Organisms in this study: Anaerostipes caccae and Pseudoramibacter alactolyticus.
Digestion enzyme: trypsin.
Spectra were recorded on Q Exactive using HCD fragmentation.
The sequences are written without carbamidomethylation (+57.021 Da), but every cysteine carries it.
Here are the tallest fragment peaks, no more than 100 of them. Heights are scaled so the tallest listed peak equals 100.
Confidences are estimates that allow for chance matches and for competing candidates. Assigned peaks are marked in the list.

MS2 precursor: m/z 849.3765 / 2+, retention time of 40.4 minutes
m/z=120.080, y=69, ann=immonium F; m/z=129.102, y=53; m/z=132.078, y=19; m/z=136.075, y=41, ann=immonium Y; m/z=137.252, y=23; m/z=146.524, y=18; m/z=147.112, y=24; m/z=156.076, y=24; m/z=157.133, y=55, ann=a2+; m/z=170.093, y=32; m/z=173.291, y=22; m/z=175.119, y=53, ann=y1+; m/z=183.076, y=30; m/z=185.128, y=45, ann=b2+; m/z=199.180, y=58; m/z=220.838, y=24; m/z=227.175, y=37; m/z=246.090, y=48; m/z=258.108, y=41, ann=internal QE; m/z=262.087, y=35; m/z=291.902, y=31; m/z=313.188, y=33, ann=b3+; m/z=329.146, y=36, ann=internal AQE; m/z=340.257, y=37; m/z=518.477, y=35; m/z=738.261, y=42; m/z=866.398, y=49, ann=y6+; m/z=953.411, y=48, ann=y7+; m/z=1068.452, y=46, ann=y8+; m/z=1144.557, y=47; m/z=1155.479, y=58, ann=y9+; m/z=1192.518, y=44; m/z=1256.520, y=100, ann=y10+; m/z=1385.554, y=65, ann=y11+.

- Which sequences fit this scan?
  IAQETSDSYSFFM[Oxidation]R [confident]

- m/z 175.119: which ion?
  The ion observed at m/z 175.119 is y1+. It represents the last residue (R), charge 1+.